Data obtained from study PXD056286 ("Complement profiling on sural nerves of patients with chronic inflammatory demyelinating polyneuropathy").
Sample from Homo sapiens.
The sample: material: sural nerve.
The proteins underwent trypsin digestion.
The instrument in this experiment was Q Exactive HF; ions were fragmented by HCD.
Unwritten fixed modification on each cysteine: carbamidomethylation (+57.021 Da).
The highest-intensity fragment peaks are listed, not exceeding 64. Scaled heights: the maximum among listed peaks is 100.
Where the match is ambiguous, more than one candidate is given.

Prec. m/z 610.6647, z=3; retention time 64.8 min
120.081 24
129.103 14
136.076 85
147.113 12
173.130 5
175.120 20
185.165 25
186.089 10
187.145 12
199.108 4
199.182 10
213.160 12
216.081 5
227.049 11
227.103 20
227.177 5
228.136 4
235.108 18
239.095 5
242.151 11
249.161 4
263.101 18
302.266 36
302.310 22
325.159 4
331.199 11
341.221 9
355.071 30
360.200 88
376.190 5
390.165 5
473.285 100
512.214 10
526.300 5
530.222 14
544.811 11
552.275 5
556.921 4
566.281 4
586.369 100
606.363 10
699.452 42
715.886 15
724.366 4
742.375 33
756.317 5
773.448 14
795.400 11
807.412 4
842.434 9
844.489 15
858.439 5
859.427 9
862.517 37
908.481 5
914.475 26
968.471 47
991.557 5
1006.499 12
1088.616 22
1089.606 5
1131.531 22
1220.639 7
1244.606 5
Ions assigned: 586.369 -> y5 | 473.285 -> y4 | 360.200 -> y3 | 136.076 -> imm Y | 968.471 -> b9 | 699.452 -> y6 | 862.517 -> y7 | 742.375 -> b7 | 185.165 -> a2 | 1088.616 -> y9 | 1131.531 -> b10 | 175.120 -> y1 | 227.103 -> internal PE | 213.160 -> b2 | 544.811 -> y9(2+) | 242.151 -> internal IQ | 186.089 -> internal QG | 199.182 -> internal LL-28 | 341.221 -> b3 | 526.300 -> b5 | 390.165 -> internal PEY | 991.557 -> y8 | 227.177 -> internal LL | 724.366 -> b7-18 | 199.108 -> internal PE-28
Matches:
* VIQGQTDPEYLLLGQR (confidence 0.99)
Mass error: +2.2 ppm
Bonds covered: 11 of 15
Source protein: Spectrin beta chain, erythrocytic (SPTB, P11277)
Location: 1127-1142
Protein's organism: Homo sapiens
Measured neutral mass: 1828.972 Da